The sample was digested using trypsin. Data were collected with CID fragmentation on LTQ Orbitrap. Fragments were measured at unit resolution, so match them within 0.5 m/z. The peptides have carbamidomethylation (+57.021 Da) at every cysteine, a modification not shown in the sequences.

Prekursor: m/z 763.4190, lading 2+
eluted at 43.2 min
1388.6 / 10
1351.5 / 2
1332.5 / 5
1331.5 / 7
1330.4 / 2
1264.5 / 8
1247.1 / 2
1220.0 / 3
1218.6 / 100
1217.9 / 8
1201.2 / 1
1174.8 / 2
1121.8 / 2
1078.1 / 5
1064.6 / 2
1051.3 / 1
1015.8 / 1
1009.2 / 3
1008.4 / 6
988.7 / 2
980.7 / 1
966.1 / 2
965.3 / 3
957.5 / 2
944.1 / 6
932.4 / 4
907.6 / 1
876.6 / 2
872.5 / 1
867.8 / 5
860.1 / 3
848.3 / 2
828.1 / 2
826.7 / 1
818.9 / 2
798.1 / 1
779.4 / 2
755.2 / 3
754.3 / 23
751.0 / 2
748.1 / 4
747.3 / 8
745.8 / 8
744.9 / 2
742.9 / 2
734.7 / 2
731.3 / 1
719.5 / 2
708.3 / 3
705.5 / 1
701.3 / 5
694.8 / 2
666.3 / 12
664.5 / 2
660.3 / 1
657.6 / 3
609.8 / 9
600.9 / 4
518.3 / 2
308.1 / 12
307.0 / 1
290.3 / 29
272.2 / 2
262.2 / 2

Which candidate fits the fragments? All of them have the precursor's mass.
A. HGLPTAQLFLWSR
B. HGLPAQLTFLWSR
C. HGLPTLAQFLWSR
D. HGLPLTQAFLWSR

D

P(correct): 99%
Fragment assignments: y2 (262.2), b3 (308.1), y10 2+ (609.8), y11 2+ (666.3), y12 2+ (694.8), y5 (708.3), b7 (747.3), b7 M+1 (748.1), precursor-H2O 2+ (754.3), b9 (965.3), y8 (1008.4), y8 M+1 (1009.2), y10 (1218.6), b11 (1264.5), y11 (1331.5), y11 M+1 (1332.5), y12 (1388.6)